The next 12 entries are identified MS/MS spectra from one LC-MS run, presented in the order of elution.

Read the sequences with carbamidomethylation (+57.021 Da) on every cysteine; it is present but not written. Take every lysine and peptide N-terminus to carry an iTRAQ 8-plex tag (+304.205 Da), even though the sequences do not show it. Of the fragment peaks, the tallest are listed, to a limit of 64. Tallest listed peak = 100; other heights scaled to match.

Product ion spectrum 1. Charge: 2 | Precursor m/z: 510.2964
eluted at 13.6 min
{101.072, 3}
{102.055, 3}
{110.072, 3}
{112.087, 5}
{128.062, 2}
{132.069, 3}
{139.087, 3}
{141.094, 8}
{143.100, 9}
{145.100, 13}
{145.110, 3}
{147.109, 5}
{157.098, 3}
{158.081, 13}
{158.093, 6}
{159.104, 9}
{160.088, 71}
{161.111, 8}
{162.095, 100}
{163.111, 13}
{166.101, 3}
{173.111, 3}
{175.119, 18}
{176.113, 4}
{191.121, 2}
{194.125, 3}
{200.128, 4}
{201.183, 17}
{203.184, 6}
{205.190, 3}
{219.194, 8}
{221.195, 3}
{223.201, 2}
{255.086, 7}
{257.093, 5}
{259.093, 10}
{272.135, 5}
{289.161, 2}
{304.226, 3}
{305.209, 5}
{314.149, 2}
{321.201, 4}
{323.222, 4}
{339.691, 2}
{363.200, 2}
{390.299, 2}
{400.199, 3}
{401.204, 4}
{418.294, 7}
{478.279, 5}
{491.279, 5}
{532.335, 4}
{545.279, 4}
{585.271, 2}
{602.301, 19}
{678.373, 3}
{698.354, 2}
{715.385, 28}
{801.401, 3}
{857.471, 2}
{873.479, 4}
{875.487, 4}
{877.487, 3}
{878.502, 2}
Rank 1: IGGAQNR - 90%
Modified residues: only the fixed ones | Precursor error: -4.3 ppm | Protein match: Macrophage migration inhibitory factor (MIF, P14174) | Residues: 68-74 | Order not shown by the fragments: A4-Q5
Interpreted peaks: 175.119 -> y1, 289.161 -> y2, 545.279 -> y5, 602.301 -> y6, 418.294 -> b1, 532.335 -> b3, 158.093 -> y1-NH3, 272.135 -> y2-NH3, 400.199 -> y3-NH3, 585.271 -> y6-NH3, 390.299 -> a1, 101.072 -> Imm-Q, 112.087 -> Imm-R-NH3

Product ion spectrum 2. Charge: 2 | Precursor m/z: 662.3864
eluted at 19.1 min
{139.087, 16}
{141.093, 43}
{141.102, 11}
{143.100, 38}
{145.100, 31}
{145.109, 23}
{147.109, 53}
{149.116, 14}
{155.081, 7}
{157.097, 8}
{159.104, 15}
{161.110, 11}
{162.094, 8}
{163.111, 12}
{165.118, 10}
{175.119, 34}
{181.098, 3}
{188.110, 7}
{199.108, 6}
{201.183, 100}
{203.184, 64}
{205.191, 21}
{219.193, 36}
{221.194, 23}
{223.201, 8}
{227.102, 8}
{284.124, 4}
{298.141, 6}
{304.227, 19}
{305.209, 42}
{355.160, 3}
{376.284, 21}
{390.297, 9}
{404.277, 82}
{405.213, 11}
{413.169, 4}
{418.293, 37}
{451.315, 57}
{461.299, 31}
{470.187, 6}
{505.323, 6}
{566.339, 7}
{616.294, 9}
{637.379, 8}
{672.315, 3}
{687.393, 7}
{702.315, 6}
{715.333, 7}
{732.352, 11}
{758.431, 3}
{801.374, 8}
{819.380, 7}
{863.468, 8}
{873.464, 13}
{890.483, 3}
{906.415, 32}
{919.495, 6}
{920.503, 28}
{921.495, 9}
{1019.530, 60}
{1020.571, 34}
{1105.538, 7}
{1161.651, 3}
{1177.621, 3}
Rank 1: VGPEADK - 95%
Modified residues: only the fixed ones | Precursor error: -5.5 ppm | Protein match: Fibrinogen gamma chain (FGG, P02679) | Residues: 293-299 | Order not shown by the fragments: P3-E4
Interpreted peaks: 451.315 -> y1, 566.339 -> y2, 637.379 -> y3, 863.468 -> y5, 920.503 -> y6, 404.277 -> b1, 461.299 -> b2, 687.393 -> b4, 758.431 -> b5, 873.464 -> b6, 376.284 -> a1, 284.124 -> int GPE, 355.160 -> int GPEA, 305.209 -> cleaved tag

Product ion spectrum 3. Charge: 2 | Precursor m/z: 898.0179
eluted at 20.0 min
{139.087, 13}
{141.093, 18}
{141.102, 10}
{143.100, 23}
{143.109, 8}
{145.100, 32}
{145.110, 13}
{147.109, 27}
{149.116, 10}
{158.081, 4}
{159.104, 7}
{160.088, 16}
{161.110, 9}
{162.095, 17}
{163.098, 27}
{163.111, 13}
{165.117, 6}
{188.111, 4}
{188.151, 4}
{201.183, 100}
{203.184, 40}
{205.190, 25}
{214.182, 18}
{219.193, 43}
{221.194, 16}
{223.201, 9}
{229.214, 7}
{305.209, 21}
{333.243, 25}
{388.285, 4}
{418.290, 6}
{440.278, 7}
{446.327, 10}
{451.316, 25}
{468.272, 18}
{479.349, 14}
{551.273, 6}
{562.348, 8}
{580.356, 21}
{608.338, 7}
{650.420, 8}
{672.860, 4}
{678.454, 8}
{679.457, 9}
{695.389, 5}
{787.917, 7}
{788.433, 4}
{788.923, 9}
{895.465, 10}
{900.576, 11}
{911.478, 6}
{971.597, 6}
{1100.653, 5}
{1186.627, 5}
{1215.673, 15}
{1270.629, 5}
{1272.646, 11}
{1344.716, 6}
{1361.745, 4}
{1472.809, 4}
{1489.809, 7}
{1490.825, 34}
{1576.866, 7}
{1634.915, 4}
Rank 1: YKAEDEK - 99%
Modified residues: only the fixed ones | Precursor error: -4.4 ppm | Protein match: Heat shock cognate 71 kDa protein (HSPA8, P11142) | Residues: 525-531 | Order not shown by the fragments: none
Interpreted peaks: 451.316 -> y1, 580.356 -> y2, 695.389 -> y3, 895.465 -> y5, 468.272 -> b1, 900.576 -> b2, 971.597 -> b3, 1100.653 -> b4, 1215.673 -> b5, 608.338 -> b5++, 1344.716 -> b6, 672.860 -> b6++, 562.348 -> y2-H2O, 440.278 -> a1, 305.209 -> cleaved tag

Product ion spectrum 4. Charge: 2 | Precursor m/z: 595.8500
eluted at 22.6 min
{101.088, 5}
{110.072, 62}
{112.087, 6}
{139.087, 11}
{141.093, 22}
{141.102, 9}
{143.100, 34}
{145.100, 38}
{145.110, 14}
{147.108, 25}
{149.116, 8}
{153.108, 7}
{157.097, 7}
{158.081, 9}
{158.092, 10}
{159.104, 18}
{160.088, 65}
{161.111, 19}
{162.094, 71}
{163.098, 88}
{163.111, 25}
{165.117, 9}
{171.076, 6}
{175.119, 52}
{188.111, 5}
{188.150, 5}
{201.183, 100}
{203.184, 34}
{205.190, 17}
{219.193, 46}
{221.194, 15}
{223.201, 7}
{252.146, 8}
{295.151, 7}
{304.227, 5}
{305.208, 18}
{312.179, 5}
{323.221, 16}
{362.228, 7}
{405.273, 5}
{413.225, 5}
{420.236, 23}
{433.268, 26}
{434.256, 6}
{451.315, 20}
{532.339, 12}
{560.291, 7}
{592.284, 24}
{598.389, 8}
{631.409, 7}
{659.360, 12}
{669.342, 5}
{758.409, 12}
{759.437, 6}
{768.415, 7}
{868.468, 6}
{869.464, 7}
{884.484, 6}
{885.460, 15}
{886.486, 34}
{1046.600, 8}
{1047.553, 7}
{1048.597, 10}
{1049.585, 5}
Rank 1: QVVFTHR - 99%
Modified residues: only the fixed ones | Precursor error: -1.7 ppm | Protein match: Tenascin-X (TNXB, P22105) | Residues: 70-76 | Order not shown by the fragments: none
Interpreted peaks: 175.119 -> y1, 312.179 -> y2, 413.225 -> y3, 560.291 -> y4, 659.360 -> y5, 433.268 -> b1, 532.339 -> b2, 631.409 -> b3, 158.092 -> y1-NH3, 295.151 -> y2-NH3, 405.273 -> a1, 110.072 -> Imm-H, 112.087 -> Imm-R-NH3

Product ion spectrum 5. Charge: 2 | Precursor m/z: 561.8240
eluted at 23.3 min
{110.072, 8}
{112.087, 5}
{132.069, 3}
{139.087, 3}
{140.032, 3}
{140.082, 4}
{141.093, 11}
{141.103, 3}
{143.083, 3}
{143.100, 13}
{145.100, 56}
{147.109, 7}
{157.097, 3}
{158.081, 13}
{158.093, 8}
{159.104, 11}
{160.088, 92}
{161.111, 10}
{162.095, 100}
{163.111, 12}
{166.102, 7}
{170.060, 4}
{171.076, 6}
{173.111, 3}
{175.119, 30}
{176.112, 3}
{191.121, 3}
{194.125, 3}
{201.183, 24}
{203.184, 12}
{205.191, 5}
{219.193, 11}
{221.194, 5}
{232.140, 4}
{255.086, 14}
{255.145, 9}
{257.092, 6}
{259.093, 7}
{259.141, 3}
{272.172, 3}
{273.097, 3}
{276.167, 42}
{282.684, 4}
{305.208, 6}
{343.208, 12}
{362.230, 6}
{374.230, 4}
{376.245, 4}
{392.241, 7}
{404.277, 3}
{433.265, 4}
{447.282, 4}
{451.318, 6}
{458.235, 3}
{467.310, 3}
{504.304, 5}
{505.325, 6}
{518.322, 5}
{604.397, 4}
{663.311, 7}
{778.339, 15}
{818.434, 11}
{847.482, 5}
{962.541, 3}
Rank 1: SLVQDTR - 95%
Modified residues: only the fixed ones | Precursor error: -1.2 ppm | Protein match: Adipocyte enhancer-binding protein 1 (AEBP1, Q8IUX7) | Residues: 655-661 | Order not shown by the fragments: Q4-D5
Interpreted peaks: 175.119 -> y1, 276.167 -> y2, 392.241 -> b1, 505.325 -> b2, 604.397 -> b3, 847.482 -> b5, 158.093 -> y1-NH3, 259.141 -> y2-NH3, 112.087 -> Imm-R-NH3

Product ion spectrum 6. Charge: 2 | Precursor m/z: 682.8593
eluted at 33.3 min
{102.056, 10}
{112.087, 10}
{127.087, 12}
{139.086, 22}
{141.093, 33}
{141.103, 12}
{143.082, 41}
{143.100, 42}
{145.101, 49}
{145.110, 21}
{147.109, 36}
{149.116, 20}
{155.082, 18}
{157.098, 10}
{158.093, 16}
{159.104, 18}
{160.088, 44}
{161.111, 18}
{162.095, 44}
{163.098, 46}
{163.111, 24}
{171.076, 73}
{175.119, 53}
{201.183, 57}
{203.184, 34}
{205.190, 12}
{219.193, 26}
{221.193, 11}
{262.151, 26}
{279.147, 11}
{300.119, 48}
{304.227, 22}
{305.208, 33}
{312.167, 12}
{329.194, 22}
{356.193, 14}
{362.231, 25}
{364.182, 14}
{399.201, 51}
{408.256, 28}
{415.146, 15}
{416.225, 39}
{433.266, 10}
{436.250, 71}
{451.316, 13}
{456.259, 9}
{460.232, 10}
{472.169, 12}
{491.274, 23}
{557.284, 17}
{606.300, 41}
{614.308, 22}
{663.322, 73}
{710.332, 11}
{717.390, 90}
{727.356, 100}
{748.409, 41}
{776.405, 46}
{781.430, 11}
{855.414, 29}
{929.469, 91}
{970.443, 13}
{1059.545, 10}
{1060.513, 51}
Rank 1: MPDSTLPGSR - 99%
Modified residues: only the fixed ones | Precursor error: -2.3 ppm | Protein match: Prostaglandin F2 receptor negative regulator (PTGFRN, Q9P2B2) | Residues: 320-329 | Order not shown by the fragments: P2-D3, S4-L6, P7-G8
Interpreted peaks: 175.119 -> y1, 262.151 -> y2, 416.225 -> y4, 717.390 -> y7, 929.469 -> y9, 436.250 -> b1, 158.093 -> y1-NH3, 399.201 -> y4-NH3, 408.256 -> a1, 300.119 -> int PDS, 112.087 -> Imm-R-NH3

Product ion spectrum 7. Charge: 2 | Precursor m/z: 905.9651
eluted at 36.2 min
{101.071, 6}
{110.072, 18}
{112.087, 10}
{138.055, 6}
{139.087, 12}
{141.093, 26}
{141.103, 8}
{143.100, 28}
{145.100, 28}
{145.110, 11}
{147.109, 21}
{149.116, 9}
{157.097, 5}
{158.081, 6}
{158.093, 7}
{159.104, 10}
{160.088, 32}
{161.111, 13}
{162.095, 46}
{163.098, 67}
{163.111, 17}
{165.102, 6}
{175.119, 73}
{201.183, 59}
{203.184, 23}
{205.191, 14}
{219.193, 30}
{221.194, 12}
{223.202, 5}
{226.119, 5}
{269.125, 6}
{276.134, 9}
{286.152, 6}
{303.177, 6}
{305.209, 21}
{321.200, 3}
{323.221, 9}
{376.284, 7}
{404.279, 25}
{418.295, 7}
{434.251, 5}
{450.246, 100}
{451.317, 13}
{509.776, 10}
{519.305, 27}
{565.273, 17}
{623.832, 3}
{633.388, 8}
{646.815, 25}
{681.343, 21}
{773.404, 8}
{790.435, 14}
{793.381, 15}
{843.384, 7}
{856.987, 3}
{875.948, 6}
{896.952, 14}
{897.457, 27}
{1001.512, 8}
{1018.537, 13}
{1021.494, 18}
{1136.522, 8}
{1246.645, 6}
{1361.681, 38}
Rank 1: VDRDVEVEDFQR - 99%
Modified residues: only the fixed ones | Precursor error: -0.4 ppm | Protein match: Laminin subunit alpha-4 (LAMA4, Q16363) | Residues: 1379-1390 | Order not shown by the fragments: V5-E6, V7-E8
Interpreted peaks: 175.119 -> y1, 303.177 -> y2, 450.246 -> y3, 565.273 -> y4, 793.381 -> y6, 1021.494 -> y8, 1136.522 -> y9, 646.815 -> y10++, 404.279 -> b1, 519.305 -> b2, 790.435 -> b4, 1018.537 -> b6, 509.776 -> b6++, 1246.645 -> b8, 623.832 -> b8++, 1361.681 -> b9, 681.343 -> b9++, 158.093 -> y1-NH3, 286.152 -> y2-NH3, 773.404 -> b4-NH3, 1001.512 -> b6-NH3, 376.284 -> a1, 896.952 -> p-H2O++, 897.457 -> p-NH3++, 276.134 -> int FQ, 101.071 -> Imm-Q, 112.087 -> Imm-R-NH3

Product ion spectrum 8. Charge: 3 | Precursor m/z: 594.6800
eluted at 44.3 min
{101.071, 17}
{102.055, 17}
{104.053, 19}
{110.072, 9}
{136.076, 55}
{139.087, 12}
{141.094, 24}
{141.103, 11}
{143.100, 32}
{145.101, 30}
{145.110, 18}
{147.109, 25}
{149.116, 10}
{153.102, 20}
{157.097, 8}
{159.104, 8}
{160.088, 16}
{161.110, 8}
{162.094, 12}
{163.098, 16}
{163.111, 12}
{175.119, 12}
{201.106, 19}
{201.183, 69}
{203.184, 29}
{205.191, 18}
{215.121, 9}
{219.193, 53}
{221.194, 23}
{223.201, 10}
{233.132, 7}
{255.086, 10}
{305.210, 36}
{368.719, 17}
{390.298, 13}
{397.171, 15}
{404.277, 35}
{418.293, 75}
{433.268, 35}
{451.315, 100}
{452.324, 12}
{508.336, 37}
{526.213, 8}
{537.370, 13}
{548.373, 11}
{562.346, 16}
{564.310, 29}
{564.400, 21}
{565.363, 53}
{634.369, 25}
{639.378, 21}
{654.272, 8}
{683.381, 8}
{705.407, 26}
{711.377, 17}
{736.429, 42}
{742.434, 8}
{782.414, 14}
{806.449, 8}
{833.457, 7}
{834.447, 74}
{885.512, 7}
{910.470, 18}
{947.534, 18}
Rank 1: VTEAEIVPMGK - 99%
Modified residues: only the fixed ones | Precursor error: -2.1 ppm | Protein match: Filamin-B (FLNB, O75369) | Residues: 2140-2150 | Order not shown by the fragments: T2-E3
Interpreted peaks: 451.315 -> y1, 508.336 -> y2, 639.378 -> y3, 736.429 -> y4, 368.719 -> y4++, 404.277 -> b1, 634.369 -> b3, 705.407 -> b4, 834.447 -> b5, 947.534 -> b6, 806.449 -> a5, 102.055 -> Imm-E, 104.053 -> Imm-M, 305.210 -> cleaved tag

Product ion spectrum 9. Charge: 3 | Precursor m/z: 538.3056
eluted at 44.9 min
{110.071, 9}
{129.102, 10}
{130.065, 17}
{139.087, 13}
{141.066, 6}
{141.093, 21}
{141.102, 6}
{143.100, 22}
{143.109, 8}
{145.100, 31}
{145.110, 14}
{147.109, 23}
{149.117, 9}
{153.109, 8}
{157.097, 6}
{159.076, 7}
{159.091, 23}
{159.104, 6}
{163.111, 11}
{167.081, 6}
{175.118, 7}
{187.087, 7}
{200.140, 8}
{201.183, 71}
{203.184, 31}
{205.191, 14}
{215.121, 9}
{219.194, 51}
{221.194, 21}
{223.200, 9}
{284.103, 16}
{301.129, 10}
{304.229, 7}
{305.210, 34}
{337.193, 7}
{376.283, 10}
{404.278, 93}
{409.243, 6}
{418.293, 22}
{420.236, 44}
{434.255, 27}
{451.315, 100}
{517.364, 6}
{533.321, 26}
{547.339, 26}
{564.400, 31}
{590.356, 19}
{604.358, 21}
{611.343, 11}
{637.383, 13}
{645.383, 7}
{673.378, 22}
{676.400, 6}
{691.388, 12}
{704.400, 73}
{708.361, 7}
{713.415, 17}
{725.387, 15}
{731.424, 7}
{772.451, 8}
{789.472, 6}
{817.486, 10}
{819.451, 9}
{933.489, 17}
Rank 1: VWNLANCK - 99%
Modified residues: only the fixed ones | Precursor error: -4.1 ppm | Protein match: Small ribosomal subunit protein RACK1 (RACK1, P63244) | Residues: 176-183 | Order not shown by the fragments: none
Interpreted peaks: 451.315 -> y1, 611.343 -> y2, 725.387 -> y3, 404.278 -> b1, 590.356 -> b2, 704.400 -> b3, 817.486 -> b4, 708.361 -> y3-NH3, 376.283 -> a1, 676.400 -> a3, 159.091 -> Imm-W, 305.210 -> cleaved tag

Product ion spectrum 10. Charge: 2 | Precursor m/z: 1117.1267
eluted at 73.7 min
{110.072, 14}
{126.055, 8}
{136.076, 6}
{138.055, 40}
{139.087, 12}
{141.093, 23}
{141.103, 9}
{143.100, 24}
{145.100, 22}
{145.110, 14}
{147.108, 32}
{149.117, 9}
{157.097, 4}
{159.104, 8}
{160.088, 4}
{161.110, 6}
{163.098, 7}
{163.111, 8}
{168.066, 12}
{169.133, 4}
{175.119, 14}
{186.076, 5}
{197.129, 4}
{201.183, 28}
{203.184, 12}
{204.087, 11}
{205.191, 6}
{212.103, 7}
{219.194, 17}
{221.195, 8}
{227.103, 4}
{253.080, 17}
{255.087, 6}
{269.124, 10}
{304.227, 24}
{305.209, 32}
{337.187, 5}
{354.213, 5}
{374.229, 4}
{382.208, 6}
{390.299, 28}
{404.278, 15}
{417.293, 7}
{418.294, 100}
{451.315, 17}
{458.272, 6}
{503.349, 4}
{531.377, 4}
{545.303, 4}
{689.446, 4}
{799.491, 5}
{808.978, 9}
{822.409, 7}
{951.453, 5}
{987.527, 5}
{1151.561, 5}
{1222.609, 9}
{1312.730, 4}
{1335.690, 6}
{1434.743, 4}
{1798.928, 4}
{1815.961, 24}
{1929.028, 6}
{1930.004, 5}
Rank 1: LPNGLVIASLENYSPVSR - 99%
Modified residues: only the fixed ones | Precursor error: -1.4 ppm | Protein match: Cytochrome b-c1 complex subunit 2, mitochondrial (UQCRC2, P22695) | Residues: 43-60 | Order not shown by the fragments: P2-L5, S9-L10, N12-Y13, P15-S17
Interpreted peaks: 175.119 -> y1, 458.272 -> y4, 545.303 -> y5, 822.409 -> y7, 951.453 -> y8, 1151.561 -> y10, 1222.609 -> y11, 1335.690 -> y12, 1434.743 -> y13, 1815.961 -> y17, 418.294 -> b1, 799.491 -> b5, 1798.928 -> y17-NH3, 390.299 -> a1, 269.124 -> int PNG, 382.208 -> int PNGL, 136.076 -> Imm-Y

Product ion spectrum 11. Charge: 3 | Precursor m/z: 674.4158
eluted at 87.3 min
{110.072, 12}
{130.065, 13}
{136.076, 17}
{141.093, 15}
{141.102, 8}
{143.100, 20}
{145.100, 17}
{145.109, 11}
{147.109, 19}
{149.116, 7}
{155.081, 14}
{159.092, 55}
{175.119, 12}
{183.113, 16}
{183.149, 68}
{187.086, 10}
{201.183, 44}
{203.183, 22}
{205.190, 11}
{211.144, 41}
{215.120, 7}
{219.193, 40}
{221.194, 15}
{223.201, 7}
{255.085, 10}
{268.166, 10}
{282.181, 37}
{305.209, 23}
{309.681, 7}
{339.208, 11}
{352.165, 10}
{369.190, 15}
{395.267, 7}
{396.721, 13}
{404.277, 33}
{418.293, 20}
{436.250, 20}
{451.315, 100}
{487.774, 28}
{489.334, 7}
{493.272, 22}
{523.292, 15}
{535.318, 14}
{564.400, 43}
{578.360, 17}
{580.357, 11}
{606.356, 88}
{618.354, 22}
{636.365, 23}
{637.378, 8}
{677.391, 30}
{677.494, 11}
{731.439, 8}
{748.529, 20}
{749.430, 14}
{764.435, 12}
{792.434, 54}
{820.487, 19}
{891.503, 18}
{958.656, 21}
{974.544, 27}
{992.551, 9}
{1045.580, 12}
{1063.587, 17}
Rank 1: MGLWVTAPIALLK - 99%
Modified residues: only the fixed ones | Precursor error: -5.6 ppm | Protein match: CDP-diacylglycerol--inositol 3-phosphatidyltransferase (CDIPT, O14735) | Residues: 174-186 | Order not shown by the fragments: P8-L11
Interpreted peaks: 451.315 -> y1, 564.400 -> y2, 958.656 -> y6, 436.250 -> b1, 493.272 -> b2, 606.356 -> b3, 792.434 -> b4, 891.503 -> b5, 992.551 -> b6, 1063.587 -> b7, 974.544 -> b6-H2O, 1045.580 -> b7-H2O, 578.360 -> a3, 764.435 -> a4, 282.181 -> int API, 395.267 -> int PIAL, 159.092 -> Imm-W, 305.209 -> cleaved tag

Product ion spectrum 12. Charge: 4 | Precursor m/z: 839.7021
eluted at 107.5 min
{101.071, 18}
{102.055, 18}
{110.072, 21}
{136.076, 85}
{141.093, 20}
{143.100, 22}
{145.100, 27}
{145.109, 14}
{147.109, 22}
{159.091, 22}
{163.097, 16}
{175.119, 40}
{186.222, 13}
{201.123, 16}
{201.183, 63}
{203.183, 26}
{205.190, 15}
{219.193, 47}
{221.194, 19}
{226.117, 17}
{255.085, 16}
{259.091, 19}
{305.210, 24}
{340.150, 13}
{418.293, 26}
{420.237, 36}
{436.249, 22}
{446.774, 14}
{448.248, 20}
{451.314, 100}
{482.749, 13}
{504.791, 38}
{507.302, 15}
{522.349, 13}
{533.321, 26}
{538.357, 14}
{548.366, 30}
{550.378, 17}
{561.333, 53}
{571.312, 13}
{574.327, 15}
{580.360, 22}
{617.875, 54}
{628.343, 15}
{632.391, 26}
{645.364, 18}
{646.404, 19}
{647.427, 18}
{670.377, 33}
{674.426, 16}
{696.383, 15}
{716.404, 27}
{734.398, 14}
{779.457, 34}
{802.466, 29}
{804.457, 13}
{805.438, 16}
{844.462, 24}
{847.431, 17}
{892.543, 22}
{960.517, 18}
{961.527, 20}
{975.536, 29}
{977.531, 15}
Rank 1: EHVPQLLLLLTAGQSEDSYLQAANALTR - 90%
Modified residues: only the fixed ones | Precursor error: -8.9 ppm | Protein match: Collagen alpha-3(VI) chain (COL6A3, P12111) | Residues: 741-768 | Order not shown by the fragments: E1-H2, P4-Q5, L10-L20, N24-T27
Interpreted peaks: 175.119 -> y1, 574.327 -> y5, 645.364 -> y6, 716.404 -> y7, 844.462 -> y8, 571.312 -> b2, 670.377 -> b3, 448.248 -> b5++, 504.791 -> b6++, 561.333 -> b7++, 617.875 -> b8++, 674.426 -> b9++, 628.343 -> y6-NH3, 101.071 -> Imm-Q, 102.055 -> Imm-E, 110.072 -> Imm-H, 136.076 -> Imm-Y, 305.210 -> cleaved tag

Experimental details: The specimen is from Homo sapiens. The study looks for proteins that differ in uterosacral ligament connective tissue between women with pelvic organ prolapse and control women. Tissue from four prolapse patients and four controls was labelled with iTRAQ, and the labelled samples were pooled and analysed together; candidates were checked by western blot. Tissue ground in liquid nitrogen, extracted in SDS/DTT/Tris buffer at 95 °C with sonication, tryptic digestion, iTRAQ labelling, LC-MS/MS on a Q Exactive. Recorded for this sample: material: uterosacral ligament connective tissue. Proteins were subjected to digestion with trypsin. Note that the instrument was Q Exactive.